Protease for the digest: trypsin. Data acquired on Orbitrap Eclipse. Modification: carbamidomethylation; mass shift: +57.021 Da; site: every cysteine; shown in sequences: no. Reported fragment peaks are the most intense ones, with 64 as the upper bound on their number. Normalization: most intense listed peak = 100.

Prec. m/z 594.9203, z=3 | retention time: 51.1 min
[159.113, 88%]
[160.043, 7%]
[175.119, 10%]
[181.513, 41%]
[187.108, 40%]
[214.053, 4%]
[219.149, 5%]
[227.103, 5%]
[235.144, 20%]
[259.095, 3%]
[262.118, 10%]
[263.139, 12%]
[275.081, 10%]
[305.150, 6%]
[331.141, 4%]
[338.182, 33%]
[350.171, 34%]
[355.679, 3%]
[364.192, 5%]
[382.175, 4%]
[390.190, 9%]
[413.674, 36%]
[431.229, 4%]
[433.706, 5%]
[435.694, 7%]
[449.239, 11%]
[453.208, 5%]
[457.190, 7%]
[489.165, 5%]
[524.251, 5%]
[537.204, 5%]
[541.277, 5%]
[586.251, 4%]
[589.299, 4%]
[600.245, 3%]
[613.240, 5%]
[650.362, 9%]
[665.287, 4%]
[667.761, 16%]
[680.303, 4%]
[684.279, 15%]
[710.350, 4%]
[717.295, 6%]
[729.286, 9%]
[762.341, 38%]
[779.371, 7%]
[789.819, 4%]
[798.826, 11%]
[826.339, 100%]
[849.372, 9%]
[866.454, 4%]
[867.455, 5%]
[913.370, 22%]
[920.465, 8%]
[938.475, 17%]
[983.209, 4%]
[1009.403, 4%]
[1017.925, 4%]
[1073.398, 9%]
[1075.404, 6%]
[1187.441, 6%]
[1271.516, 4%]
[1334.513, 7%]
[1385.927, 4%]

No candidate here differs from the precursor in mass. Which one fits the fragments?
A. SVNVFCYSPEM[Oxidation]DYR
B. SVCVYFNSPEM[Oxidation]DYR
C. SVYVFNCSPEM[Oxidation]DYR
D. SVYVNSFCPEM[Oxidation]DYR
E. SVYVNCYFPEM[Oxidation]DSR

Answer: C, SVYVFNCSPEM[Oxidation]DYR. Matched b and y ions by option: 11 for A, 11 for B, 20 for C, 14 for D and 8 for E.

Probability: 99%
Fragment annotation:
159.113	a2
175.119	y1
187.108	b2
227.103	internal PE
235.144	internal VY-CO
262.118	internal FN
263.139	internal VY
275.081	internal NC
338.182	y2
350.171	b3
413.674	y6++
431.229	b4-H2O
449.239	b4
453.208	y3
457.190	y7++
489.165	internal PEM[Oxidation]D
524.251	internal YVFN
537.204	y8++
600.245	y4
665.287	y5-CH4SO
667.761	y10++
710.350	b6
717.295	y11++
729.286	y5
762.341	y6-CH4SO
789.819	y12-H2O++
798.826	y12++
826.339	y6
849.372	y7-CH4SO
913.370	y7
1009.403	y8-CH4SO
1073.398	y8
1187.441	y9
1334.513	y10